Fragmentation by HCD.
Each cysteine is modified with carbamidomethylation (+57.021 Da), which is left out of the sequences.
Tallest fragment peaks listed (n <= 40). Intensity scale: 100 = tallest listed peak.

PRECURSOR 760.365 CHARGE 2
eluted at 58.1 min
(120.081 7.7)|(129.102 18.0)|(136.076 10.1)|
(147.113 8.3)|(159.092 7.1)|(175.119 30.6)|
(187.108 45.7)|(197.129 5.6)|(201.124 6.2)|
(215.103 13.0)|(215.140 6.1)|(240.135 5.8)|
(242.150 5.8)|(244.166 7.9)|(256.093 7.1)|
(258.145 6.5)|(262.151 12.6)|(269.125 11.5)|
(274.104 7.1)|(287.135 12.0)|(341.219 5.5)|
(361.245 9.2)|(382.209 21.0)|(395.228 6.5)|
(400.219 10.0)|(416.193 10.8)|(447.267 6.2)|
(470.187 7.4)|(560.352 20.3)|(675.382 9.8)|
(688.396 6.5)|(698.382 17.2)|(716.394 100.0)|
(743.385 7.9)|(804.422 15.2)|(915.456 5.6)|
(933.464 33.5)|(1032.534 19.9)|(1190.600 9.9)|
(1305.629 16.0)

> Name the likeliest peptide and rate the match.
* DVDGTVEEDLGKSR (confidence 99%)

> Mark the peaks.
{"y1": 175.119, "a2": 187.108, "TV internal": 201.124, "b2": 215.103, "GTV-H2O internal": 240.135, "DGT-H2O internal": 256.093, "GTV internal": 258.145, "y2": 262.151, "DGT internal": 274.104, "y4": 447.267, "b5-H2O": 470.187, "y5": 560.352, "y6": 675.382, "y7": 804.422, "y8-H2O": 915.456, "y8": 933.464, "y9": 1032.534, "y11": 1190.600, "y12": 1305.629}

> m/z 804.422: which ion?
Assignment for m/z 804.422: y7, i.e. the last 7 residues (EDLGKSR), charge 1+.